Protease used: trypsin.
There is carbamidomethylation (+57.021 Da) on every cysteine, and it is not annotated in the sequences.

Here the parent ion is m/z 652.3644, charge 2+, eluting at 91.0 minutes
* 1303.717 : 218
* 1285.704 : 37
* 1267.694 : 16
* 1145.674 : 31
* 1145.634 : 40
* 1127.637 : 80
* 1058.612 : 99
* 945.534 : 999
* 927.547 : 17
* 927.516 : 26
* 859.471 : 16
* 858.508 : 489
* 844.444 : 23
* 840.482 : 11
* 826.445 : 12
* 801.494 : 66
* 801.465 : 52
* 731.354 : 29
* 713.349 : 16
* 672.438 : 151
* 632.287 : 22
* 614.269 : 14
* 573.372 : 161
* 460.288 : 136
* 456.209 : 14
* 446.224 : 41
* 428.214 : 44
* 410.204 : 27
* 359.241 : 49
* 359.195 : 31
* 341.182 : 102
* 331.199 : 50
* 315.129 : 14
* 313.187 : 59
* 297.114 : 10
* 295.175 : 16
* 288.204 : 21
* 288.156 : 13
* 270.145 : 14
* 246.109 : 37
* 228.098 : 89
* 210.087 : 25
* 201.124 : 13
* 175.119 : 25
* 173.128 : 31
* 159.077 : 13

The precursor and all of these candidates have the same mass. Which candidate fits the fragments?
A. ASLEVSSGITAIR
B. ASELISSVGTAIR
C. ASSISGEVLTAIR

(C)
b and y ions with a match: 9 for A, 7 for B and 18 for C.

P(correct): 99%
Fragment assignments:
* 159.077 = b2
* 173.128 = int SI-28
* 175.119 = y1
* 201.124 = int SI
* 228.098 = b3-18
* 246.109 = b3
* 270.145 = int SSI-18
* 288.156 = int SSI
* 288.204 = y2
* 331.199 = a4
* 341.182 = b4-18
* 359.195 = b4
* 359.241 = y3
* 428.214 = b5-18
* 446.224 = b5
* 460.288 = y4
* 573.372 = y5
* 614.269 = b7-18
* 632.287 = b7
* 672.438 = y6
* 713.349 = b8-18
* 731.354 = b8
* 801.494 = y7
* 826.445 = b9-18
* 840.482 = y8-18
* 844.444 = b9
* 858.508 = y8
* 927.516 = y9-18
* 945.534 = y9
* 1058.612 = y10
* 1127.637 = y11-18
* 1145.634 = y11
* 1303.717 = p